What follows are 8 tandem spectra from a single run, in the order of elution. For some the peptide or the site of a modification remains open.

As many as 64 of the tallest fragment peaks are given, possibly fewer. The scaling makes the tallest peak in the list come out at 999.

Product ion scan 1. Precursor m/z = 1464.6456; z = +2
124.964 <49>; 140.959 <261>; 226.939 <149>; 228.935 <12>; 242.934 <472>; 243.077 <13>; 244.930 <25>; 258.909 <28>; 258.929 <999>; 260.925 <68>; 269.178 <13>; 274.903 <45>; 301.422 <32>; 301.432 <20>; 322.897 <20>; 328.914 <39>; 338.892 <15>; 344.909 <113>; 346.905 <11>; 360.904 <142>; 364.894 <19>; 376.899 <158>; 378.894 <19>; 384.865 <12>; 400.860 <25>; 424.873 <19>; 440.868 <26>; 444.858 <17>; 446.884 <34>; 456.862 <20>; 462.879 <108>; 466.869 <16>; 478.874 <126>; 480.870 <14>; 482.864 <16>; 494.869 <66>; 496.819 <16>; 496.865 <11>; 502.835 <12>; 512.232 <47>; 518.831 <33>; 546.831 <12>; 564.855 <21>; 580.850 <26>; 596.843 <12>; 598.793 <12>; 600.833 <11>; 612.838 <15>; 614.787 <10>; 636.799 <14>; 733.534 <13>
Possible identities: no confident match

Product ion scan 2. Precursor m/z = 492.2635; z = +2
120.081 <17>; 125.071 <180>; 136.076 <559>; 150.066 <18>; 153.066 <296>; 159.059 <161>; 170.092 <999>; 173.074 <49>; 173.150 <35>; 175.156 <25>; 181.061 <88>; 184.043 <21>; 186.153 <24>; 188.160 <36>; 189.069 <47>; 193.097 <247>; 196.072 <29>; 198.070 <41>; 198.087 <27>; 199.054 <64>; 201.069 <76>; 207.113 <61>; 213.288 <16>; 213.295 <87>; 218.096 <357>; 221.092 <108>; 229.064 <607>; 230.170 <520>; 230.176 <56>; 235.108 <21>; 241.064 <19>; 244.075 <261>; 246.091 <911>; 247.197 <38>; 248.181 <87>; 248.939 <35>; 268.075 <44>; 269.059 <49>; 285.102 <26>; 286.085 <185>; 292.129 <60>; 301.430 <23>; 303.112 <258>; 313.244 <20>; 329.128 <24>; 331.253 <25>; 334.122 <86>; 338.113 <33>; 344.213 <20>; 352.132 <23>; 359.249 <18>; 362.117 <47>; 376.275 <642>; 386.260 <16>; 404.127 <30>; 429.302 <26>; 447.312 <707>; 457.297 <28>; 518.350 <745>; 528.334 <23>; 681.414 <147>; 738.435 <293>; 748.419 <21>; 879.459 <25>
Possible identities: unidentified

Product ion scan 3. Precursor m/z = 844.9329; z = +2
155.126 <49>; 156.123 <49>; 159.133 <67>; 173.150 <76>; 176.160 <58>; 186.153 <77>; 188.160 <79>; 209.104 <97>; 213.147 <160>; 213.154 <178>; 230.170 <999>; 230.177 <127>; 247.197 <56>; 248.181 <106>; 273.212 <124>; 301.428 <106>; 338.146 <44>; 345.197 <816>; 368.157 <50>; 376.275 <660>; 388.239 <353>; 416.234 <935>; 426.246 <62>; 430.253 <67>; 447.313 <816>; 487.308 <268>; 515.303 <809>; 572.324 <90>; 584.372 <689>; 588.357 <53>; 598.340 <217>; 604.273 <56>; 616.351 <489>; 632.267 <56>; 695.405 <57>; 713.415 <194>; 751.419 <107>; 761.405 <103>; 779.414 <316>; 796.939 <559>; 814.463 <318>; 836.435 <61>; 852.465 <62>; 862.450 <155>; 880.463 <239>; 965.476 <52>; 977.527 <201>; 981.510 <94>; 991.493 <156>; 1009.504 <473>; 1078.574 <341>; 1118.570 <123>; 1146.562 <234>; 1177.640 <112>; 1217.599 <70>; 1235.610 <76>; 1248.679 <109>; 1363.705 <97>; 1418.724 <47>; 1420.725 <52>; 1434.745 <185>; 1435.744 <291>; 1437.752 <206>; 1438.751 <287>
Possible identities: no peptide assigned

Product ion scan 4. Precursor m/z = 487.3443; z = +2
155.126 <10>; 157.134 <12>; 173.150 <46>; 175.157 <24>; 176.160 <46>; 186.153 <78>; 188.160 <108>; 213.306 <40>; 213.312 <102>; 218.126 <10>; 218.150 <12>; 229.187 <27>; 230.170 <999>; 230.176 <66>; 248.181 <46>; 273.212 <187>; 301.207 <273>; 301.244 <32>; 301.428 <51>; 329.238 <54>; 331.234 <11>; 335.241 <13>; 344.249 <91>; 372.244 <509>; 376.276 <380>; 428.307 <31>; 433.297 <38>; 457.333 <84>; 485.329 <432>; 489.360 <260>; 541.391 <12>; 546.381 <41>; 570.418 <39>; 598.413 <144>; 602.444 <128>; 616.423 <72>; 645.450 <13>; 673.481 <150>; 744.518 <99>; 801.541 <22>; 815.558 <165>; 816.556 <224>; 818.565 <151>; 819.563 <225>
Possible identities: no confident match

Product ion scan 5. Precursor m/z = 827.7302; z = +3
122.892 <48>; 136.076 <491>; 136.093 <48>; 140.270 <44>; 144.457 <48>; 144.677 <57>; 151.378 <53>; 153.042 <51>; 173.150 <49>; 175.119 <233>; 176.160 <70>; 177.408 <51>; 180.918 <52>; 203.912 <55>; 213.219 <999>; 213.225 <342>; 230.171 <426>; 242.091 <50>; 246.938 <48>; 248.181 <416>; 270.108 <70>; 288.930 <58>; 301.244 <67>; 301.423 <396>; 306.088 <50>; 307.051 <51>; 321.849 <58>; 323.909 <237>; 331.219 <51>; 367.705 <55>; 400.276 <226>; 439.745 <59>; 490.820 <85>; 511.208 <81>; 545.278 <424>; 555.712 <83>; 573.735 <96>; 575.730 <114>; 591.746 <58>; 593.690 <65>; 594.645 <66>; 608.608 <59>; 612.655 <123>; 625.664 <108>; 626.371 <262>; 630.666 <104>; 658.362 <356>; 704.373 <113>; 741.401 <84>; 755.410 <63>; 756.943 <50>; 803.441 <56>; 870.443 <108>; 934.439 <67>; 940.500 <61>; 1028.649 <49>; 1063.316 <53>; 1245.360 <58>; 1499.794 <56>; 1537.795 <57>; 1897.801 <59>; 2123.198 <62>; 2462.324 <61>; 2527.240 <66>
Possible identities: {"[TMT6plex]-EADIM[Oxidation]EYAVNC[Carbamidomethyl]HVITWER": "highly likely"}
Monoisotopic mass: 2480.1667 Da
Explained intensity: 31%
Explained peaks: immonium Y at 136.076, y1 at 175.119, tag ion at 230.171, a1 at 331.219, int VNC[Carbamidomethyl]H at 511.208, b3 at 545.278, b4 at 658.362, y5 at 704.373, b5-CH4SO at 741.401, y6 at 803.441, b6-CH4SO at 870.443, b6 at 934.439, y7 at 940.500

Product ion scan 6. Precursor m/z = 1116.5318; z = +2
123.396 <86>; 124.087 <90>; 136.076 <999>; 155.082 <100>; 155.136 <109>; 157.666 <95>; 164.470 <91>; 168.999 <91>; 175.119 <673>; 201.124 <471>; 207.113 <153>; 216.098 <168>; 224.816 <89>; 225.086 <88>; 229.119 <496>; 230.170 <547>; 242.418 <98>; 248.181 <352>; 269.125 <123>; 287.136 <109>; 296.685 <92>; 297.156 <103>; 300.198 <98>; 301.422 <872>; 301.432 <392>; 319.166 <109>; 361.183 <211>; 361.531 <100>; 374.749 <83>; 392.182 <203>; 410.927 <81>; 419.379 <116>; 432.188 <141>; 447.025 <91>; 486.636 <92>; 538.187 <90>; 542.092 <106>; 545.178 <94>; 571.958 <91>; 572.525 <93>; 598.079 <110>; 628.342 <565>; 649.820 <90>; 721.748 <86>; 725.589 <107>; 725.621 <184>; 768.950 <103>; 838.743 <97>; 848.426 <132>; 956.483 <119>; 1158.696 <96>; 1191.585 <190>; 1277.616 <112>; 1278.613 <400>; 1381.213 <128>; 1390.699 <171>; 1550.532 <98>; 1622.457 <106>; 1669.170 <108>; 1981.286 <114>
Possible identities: no confident match

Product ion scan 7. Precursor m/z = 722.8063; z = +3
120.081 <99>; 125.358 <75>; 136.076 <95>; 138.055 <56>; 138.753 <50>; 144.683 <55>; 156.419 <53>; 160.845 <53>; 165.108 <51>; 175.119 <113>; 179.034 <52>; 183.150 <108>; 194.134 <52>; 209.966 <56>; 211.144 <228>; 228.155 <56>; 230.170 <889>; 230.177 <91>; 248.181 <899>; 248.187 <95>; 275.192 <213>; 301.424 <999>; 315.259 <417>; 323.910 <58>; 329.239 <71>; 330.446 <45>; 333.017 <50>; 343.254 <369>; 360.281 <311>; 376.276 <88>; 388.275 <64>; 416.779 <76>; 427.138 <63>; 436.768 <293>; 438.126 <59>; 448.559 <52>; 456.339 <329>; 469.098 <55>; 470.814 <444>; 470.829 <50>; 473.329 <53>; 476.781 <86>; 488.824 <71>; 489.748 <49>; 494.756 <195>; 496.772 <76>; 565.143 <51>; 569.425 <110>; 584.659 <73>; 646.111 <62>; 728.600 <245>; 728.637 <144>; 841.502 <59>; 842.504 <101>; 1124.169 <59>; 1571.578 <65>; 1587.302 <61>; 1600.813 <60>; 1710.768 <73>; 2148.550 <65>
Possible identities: unknown

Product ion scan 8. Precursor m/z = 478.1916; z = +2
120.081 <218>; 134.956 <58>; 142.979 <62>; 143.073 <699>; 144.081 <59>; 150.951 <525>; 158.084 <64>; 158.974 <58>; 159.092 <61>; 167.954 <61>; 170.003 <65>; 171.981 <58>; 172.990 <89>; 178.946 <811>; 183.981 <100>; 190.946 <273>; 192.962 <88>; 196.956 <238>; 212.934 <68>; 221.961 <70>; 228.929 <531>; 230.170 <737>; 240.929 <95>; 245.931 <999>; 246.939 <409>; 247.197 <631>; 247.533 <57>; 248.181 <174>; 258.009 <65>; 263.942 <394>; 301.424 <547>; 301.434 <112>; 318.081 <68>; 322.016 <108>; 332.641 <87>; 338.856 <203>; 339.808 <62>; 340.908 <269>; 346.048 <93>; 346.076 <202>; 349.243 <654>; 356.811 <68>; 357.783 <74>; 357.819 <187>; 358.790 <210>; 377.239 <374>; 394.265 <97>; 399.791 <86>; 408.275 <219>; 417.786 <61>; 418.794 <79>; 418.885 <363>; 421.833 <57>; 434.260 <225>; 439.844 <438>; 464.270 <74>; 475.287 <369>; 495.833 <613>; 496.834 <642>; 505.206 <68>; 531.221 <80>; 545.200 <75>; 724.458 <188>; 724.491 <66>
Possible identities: unidentified

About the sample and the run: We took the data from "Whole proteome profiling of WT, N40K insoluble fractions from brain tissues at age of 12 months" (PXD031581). Organism of origin: Mus musculus. Hippocampus extracted with RIPA; insoluble pellet in 8 M urea/2% SDS, in-gel digestion, TMT labeling, basic pH RP-HPLC into 80 fractions, 2.5 h C18 nanoLC gradient, Q Exactive HF data-dependent MS/MS. The sample: run type: fraction series; material: hippocampus; time: 12 months of age; extract: RIPA-insoluble fraction (8 M urea, 2% SDS); tmt mix: wild type and N40K transgenic; fraction: 32. Peptides were generated by digestion with trypsin. The fragmentation method was HCD, and the measurements were made on Q Exactive HF.